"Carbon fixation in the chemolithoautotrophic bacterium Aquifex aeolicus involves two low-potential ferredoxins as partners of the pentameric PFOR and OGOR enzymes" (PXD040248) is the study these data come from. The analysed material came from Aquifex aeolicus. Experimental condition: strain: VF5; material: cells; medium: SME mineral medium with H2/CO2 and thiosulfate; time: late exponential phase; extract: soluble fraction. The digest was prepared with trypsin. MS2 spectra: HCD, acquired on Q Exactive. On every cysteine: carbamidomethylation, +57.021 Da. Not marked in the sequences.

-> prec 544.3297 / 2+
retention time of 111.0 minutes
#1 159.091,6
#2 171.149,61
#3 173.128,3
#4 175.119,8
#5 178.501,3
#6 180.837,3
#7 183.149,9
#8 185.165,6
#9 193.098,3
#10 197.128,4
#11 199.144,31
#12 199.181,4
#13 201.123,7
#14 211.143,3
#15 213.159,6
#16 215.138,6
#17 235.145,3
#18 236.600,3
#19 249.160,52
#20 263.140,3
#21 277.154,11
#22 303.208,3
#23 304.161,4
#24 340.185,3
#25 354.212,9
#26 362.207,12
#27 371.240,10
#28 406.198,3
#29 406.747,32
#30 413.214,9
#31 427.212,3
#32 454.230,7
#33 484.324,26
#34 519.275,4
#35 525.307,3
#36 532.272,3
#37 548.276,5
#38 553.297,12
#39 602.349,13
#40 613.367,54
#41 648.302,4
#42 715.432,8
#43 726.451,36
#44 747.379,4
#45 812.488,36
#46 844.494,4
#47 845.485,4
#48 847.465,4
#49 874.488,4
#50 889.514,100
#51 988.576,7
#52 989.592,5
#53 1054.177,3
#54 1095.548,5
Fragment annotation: 175.12 [y1+ +R], 371.24 [y3+ +PV], 484.32 [y4+ +L], 613.37 [y5+ +E], 726.45 [y6+ +L], 889.51 [y7+ +Y], 988.58 [y8+ +V], 199.14 [b2+ +VV], 362.21 [b3+ +Y], 354.21 [y3-NH3+], 171.15 [a2+], 183.15 [internal LP-CO], 197.13 [internal PV], 211.14 [internal LP], 235.15 [internal VY-CO], 249.16 [internal YL-CO], 263.14 [internal VY], 277.15 [internal YL], 340.19 [internal ELP], 406.20 [internal YLE]
Proposed peptides:
1. VVYLELPVR - 0.99
Precursor error: +1.0 ppm | Matched intensity: 66% | Bond coverage: 7 of 8 | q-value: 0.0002 | Organism: Aquifex aeolicus | Neutral mass: 1086.645 Da